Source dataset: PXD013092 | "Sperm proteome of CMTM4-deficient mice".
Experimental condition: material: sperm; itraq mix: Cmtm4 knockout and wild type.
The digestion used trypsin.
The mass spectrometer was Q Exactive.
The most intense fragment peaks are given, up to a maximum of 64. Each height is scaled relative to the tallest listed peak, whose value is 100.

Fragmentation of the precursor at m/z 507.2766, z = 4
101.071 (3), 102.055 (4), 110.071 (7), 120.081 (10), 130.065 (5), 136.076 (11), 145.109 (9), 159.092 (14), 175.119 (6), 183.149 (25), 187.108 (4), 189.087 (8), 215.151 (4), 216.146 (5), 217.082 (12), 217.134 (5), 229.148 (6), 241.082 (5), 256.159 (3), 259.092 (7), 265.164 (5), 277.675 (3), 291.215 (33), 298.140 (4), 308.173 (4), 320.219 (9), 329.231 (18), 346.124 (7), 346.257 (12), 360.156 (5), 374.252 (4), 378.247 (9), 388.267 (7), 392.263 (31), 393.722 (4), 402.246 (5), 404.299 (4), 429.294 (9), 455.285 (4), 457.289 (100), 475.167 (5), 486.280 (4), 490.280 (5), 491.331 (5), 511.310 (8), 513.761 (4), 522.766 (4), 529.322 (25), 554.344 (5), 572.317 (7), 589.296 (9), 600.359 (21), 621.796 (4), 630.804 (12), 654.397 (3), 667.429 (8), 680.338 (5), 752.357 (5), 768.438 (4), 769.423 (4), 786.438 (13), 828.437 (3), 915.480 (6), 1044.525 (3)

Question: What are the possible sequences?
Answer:
- [+144.1021]-ALQPIVSEEEWAHTK[+144.1021] (99%)

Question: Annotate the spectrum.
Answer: 101.071 (Imm-Q); 102.055 (Imm-E); 110.071 (Imm-H); 145.109 (intact tag); 159.092 (Imm-W); 187.108 (int VS); 189.087 (int SE-CO); 216.146 (b1); 217.082 (int SE); 241.082 (int EE-H2O); 256.159 (y3-H2O(2+)); 259.092 (int EE); 265.164 (y3(2+)); 291.215 (y1); 329.231 (b2); 346.124 (int SEE); 374.252 (y2-H2O); 392.263 (y2); 393.722 (y5(2+)); 429.294 (a3); 457.289 (b3); 475.167 (int SEEE); 511.310 (y3-H2O); 513.761 (y7-H2O(2+)); 522.766 (y7(2+)); 529.322 (y3); 554.344 (b4); 600.359 (y4); 621.796 (y9-H2O(2+)); 630.804 (y9(2+)); 667.429 (b5); 680.338 (y10(2+)); 786.438 (y5); 915.480 (y6); 1044.525 (y7)

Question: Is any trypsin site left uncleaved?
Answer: Zero.

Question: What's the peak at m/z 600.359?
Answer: The identity of the m/z 600.359 peak is y4: the last 4 residues (AHTK), charge 1+.

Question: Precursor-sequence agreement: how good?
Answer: Calc. m/z 507.2766, error -0.1 ppm.